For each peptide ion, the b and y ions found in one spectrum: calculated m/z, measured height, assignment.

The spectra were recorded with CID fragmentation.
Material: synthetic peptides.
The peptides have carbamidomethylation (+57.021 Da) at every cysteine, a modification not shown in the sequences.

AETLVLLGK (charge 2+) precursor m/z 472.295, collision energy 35
> 201.087: 42 b2
> 204.134: 15 y2
> 302.135: 12 b3
> 317.218: 12 y3
> 372.255: 8 y7^2
> 415.219: 12 b4
> 430.302: 23 y4
> 514.287: 12 b5
> 529.371: 27 y5
> 627.371: 12 b6
> 642.455: 23 y6
> 740.455: 15 b7
> 743.503: 100 y7

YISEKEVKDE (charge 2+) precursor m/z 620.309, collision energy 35
> 263.087: 10 y2
> 277.155: 15 b2
> 364.187: 6 b3
> 374.198: 4 y6^2
> 391.182: 15 y3
> 482.235: 50 y8^2
> 489.269: 4 b8^2
> 490.251: 15 y4
> 493.229: 3 b4
> 538.777: 15 y9^2
> 546.782: 34 b9^2
> 747.388: 19 y6
> 750.367: 16 b6
> 849.435: 26 b7
> 876.431: 7 y7
> 963.463: 100 y8
> 977.530: 13 b8
> 1076.547: 1 y9

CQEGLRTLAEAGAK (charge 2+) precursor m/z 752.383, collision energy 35
> 218.150: 3 y2
> 275.171: 12 y3
> 289.096: 12 b2
> 330.190: 3 y7^2
> 346.208: 47 y4
> 380.714: 6 y8^2
> 418.139: 16 b3
> 423.200: 6 b7^2
> 458.764: 9 y9^2
> 475.161: 12 b4
> 479.742: 3 b8^2
> 515.306: 9 y10^2
> 543.817: 38 y11^2
> 546.288: 19 y6
> 579.782: 12 b10^2
> 588.245: 25 b5
> 608.338: 9 y12^2
> 643.812: 19 b12^2
> 659.372: 16 y7
> 672.367: 6 y13^2
> 679.330: 9 b13^2
> 744.346: 100 b6
> 760.420: 12 y8
> 845.393: 9 b7
> 916.521: 44 y9
> 958.477: 16 b8
> 1029.515: 28 b9
> 1086.627: 22 y11
> 1158.557: 97 b10
> 1215.669: 12 y12
> 1229.594: 38 b11
> 1286.616: 16 b12
> 1357.653: 47 b13